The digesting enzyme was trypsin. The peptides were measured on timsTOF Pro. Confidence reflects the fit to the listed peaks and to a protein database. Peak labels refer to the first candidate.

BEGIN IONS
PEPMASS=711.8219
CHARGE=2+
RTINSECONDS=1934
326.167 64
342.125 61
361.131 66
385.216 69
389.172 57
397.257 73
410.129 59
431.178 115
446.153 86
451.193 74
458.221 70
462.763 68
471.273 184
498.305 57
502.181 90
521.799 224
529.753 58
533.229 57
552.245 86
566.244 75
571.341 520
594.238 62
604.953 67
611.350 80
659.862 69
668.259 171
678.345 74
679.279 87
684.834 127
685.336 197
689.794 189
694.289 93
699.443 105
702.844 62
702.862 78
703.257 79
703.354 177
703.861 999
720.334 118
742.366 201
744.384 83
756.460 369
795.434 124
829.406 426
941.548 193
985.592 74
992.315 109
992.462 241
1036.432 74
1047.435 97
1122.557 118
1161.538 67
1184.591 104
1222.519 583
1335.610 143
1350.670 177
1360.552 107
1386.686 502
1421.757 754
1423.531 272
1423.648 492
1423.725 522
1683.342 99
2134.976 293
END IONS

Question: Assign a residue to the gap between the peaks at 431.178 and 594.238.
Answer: Peak-to-peak difference 163.060; matches tyrosine (Y), residue mass 163.063.

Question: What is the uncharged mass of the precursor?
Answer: 1421.629 Da, i.e. (m/z − 1.00728) × 2.

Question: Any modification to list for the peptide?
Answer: Nope.

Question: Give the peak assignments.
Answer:
y3: 385.22
y4: 498.31
y6: 742.37
y7: 829.41
y8: 992.46
y10: 1222.52
y11: 1335.61
b4: 431.18
b5: 594.24
a5: 566.24

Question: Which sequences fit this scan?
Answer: SIDDYSDEITHK - 0.99

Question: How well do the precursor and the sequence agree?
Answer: Theoretical m/z 711.8228; mass error -1.3 ppm.

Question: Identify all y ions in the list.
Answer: y3, y4, y6, y7, y8, y10 and y11.